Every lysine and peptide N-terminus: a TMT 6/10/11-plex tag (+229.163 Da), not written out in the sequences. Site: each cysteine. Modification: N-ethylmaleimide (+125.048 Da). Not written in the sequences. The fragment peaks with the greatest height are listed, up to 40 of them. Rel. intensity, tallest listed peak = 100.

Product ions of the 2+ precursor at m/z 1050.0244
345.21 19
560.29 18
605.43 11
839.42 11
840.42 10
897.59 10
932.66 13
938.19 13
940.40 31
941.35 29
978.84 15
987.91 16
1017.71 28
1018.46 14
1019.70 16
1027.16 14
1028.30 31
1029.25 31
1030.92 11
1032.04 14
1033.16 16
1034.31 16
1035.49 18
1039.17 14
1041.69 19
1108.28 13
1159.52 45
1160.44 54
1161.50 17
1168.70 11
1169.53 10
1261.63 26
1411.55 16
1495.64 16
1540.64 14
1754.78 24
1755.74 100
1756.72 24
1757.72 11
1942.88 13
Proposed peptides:
1. DPYSFTPMLEEGTLNR, probability 90%
PTMs: only the fixed ones
Elemental formula: C90[13C]4H144N21[15N]O30S
Calculated mass: 2098.0244 Da
Backbone bonds with an ion: 5 of 15
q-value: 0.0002
Protein: Pyridine nucleotide-disulfide oxidoreductase domain-containing protein 2 (Pyroxd2, Q3U4I7)
Protein positions: 115-130
Interpreted peaks:
mz,ion
345.21,b1
560.29,y5
605.43,b3
839.42,b5
940.40,b6
1159.52,y10
1754.78,y15

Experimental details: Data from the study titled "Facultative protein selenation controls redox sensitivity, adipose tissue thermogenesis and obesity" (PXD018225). The sample is from Mus musculus. Proteins were subjected to digestion with trypsin. The peptide ions were fragmented by CID; the mass spectrometer was LTQ Orbitrap Velos. Fragments were measured at unit resolution, so match them within 0.5 m/z.